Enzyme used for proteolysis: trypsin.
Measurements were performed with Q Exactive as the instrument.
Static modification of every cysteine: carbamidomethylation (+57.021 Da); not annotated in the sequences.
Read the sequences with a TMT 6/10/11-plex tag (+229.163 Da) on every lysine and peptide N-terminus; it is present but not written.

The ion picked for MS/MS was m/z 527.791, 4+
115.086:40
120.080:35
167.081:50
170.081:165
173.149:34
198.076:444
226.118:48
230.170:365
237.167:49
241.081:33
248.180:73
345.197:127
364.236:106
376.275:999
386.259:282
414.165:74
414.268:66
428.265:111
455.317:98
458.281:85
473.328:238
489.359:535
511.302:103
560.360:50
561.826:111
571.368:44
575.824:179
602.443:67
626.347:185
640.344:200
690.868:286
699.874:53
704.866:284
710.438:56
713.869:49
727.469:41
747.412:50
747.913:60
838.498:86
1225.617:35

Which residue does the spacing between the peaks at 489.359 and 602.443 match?
It works out to 113.084, which fits leucine or isoleucine (L/I) (residue mass 113.084).

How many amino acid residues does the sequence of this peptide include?
Length: 13 residues.

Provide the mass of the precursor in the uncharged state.
2107.135 Da [(m/z − 1.00728) × 4].

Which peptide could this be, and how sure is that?
DIIRQPS(+79.97)EEEIIK [very high]

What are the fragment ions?
internal QP at 226.118 | whole tag at 230.170 | b1+ at 345.197 | b4++ at 364.236 | y1+ at 376.275 | b5++ at 428.265 | b2+ at 458.281 | y2+ at 489.359 | b7-H3PO4++ at 511.302 | b3+ at 571.368 | b8-H3PO4++ at 575.824 | y3+ at 602.443 | b9-H3PO4++ at 640.344 | b10-H3PO4++ at 704.866 | b4-NH3+ at 710.438 | b4+ at 727.469 | b5-NH3+ at 838.498

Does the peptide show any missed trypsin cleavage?
No cut occurred after R4, so the count is 1.